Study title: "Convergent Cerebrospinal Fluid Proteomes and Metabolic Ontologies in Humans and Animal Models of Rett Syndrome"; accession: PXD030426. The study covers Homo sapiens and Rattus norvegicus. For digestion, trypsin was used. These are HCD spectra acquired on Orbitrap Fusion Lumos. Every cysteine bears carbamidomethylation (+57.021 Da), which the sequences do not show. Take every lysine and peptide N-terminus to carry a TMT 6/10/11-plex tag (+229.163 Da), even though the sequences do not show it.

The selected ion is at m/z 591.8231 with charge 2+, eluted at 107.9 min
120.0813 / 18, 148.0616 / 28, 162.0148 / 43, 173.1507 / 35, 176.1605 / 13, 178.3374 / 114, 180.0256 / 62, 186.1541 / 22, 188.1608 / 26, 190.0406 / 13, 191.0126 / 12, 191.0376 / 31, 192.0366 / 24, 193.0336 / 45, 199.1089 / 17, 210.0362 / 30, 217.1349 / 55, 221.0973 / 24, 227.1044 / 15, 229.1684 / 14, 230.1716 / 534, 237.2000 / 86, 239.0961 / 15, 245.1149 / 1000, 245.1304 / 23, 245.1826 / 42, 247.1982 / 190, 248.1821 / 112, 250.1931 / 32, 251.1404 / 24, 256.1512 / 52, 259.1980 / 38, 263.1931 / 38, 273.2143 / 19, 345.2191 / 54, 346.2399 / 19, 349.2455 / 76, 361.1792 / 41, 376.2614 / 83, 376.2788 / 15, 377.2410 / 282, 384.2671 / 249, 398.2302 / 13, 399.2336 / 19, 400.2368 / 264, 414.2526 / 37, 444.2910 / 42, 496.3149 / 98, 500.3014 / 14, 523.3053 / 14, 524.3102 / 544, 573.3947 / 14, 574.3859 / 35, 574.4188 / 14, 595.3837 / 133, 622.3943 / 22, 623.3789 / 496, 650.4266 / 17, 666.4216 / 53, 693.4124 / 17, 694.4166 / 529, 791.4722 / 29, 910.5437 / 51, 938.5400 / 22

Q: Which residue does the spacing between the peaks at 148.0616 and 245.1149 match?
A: The difference is 97.0533, which corresponds to proline (P), residue mass 97.0528.

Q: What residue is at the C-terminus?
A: That is glutamate (E).

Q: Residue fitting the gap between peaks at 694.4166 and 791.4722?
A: Taking the difference yields 97.0556, in agreement with proline (P), residue mass 97.0528.

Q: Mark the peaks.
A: y1 (148.0616) | y2 (245.1149) | b1 (377.2410) | b2 (524.3102) | b3 (623.3789) | b4 (694.4166) | b5 (791.4722) | b6 (938.5400) | y2-H2O (227.1044) | a1 (349.2455) | a2 (496.3149) | a3 (595.3837) | a4 (666.4216) | a6 (910.5437) | internal-PF-CO (217.1349) | internal-PF (245.1304) | imm(F) (120.0813) | intact tag (230.1716)

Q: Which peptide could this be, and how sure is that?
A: FFVAPFPE, very strong, 99%

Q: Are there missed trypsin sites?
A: Missed sites: 0.

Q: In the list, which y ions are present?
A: y1 and y2.

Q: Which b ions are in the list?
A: b1, b2, b3, b4, b5 and b6.